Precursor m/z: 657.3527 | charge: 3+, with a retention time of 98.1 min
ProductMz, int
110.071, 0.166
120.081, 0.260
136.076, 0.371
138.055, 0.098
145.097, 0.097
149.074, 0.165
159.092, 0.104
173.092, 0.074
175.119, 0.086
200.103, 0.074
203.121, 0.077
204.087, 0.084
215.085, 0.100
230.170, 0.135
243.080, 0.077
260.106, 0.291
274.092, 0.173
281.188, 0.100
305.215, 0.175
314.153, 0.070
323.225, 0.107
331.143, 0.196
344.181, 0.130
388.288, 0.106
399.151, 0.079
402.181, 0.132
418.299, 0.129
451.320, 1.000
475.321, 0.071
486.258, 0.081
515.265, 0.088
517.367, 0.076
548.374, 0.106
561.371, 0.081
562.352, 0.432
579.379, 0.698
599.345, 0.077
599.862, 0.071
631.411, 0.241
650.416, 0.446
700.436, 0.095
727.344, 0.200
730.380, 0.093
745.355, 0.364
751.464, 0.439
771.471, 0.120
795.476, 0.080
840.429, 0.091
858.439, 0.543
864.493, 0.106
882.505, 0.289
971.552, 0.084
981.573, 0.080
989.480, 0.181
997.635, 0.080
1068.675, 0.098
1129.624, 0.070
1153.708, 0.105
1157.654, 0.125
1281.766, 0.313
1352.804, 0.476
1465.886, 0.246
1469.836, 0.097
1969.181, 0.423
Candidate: MQAAITELMVMTAQK[+304.2071]
Confidence in the match: 99%
Elemental formula: C78[13C]7H149N19[15N]2O25S3; Theoretical neutral mass: 1969.0371 Da; Precursor mass error: -0.4 ppm; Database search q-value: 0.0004; Organism: Rattus norvegicus; Residues whose order the peaks leave open: M1-Q2, T6-E7
Peak annotations: y1 (451.320); y2 (579.379); y3 (650.416); y4 (751.464); y5 (882.505); y6 (981.573); b2 (260.106); b3 (331.143); b4 (402.181); b5 (515.265); b7 (745.355); b8 (858.439); b9 (989.480); y2-H2O (561.371); y2-NH3 (562.352); y5-H2O (864.493); b2-NH3 (243.080); b7-H2O (727.344); b8-H2O (840.429); int. TA-CO (145.097); int. TA (173.092); int. QA (200.103); int. ITE (344.181); tag ion (305.215)

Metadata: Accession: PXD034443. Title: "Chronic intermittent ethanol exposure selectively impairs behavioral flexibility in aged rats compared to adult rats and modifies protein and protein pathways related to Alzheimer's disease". This one is from Rattus norvegicus. Recorded for this sample: material: hippocampus; time: young adult (8 weeks old at start); tmt mix: ethanol gavage and water gavage rats; fraction: 8. Protein digestion was performed with trypsin. Data acquired on Q Exactive HF.